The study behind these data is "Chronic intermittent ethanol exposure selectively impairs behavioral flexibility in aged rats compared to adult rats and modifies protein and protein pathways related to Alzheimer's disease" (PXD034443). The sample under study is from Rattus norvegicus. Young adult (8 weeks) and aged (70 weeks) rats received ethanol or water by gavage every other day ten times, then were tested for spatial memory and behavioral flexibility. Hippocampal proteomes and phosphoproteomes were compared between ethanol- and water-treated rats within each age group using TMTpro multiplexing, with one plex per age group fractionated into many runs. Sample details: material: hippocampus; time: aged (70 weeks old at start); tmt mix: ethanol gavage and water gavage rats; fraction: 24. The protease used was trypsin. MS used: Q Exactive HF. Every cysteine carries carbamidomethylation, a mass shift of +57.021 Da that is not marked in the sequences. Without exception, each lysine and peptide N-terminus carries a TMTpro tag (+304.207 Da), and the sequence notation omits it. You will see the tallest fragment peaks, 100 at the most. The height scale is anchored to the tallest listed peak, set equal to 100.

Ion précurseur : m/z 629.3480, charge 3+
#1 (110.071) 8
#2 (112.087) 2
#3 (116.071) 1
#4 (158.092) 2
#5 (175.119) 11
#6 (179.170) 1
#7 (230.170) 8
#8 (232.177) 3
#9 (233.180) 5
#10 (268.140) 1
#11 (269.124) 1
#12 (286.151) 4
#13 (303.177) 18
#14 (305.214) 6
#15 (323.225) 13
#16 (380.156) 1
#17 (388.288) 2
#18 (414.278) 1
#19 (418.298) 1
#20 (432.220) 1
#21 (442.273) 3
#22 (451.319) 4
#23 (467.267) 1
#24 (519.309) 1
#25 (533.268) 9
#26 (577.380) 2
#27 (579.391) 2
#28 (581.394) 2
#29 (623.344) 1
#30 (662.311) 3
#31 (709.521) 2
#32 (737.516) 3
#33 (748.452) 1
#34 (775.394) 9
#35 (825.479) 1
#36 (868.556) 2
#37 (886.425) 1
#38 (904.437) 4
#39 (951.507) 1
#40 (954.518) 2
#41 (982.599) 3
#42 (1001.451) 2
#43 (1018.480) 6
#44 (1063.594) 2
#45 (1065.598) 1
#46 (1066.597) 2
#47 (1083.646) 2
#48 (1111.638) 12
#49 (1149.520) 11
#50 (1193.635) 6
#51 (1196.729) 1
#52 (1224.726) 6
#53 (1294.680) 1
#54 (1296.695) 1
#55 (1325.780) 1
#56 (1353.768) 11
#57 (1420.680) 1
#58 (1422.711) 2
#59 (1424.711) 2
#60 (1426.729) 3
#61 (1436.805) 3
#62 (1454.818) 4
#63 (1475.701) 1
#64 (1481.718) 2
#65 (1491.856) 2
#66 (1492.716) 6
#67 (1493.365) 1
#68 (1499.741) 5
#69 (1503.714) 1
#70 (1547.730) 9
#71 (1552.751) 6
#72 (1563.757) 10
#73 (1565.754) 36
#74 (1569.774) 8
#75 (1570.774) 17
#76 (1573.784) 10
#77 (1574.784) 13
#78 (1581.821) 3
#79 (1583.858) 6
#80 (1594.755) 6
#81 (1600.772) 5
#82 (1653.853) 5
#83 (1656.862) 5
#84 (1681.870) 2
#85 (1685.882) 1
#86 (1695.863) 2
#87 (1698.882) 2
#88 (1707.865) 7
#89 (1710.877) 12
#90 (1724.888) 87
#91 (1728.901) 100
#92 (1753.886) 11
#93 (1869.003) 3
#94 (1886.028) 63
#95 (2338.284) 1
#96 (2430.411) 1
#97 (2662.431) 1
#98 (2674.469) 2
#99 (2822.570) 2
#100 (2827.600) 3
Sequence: KMNELETEQR (secure)
Theoretical neutral mass: 1885.0224 Da | Matched intensity: 30% | Cleavages seen: 9 of 9 | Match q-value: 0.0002 | Precursor neutral mass: 1885.022 Da
What each peak is: 175.119 y1, 303.177 y2, 432.220 y3, 533.268 y4, 662.311 y5, 775.394 y6, 904.437 y7, 1018.480 y8, 1149.520 y9, 737.516 b1, 868.556 b2, 982.599 b3, 1111.638 b4, 1224.726 b5, 1353.768 b6, 1454.818 b7, 1583.858 b8, 158.092 y1-NH3, 286.151 y2-NH3, 886.425 y7-H2O, 1001.451 y8-NH3, 1436.805 b7-H2O, 709.521 a1, 1083.646 a4, 1196.729 a5, 1325.780 a6, 623.344 prec-H2O+++, 1886.028 prec, 112.087 immonium R-NH3, 305.214 intact tag